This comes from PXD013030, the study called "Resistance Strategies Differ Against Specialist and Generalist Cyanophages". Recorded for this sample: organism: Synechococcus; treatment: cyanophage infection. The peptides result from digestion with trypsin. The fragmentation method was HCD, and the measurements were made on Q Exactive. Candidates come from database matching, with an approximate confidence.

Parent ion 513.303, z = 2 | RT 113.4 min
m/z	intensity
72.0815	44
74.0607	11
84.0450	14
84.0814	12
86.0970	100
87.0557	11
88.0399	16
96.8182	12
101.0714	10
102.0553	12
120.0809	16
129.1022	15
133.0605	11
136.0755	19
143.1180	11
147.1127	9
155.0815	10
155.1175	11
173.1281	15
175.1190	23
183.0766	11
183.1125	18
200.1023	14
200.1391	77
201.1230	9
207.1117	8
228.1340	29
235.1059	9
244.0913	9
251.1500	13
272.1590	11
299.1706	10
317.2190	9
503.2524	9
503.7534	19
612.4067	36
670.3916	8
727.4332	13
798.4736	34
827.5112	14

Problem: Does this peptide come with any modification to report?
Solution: Negative.

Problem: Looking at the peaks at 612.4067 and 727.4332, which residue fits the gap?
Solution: Gap: 115.0265 | Match: aspartate (D) | Residue mass: 115.0269

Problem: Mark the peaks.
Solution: {"y1 +K": 147.1127, "y3 +GL": 317.2190, "y6 +PVV": 612.4067, "y7 +D": 727.4332, "y8 +A": 798.4736, "b2 +NL": 228.1340, "b3 +A": 299.1706, "y1-H2O": 129.1022, "a1": 87.0557, "a2": 200.1391, "Imm-V": 72.0815, "Imm-K-NH3": 84.0814, "Imm-L/I": 86.0970, "Imm-D": 88.0399}

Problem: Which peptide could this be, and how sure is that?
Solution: NLADPVVGLK
Estimated confidence: very high, 99%
Competing matches: -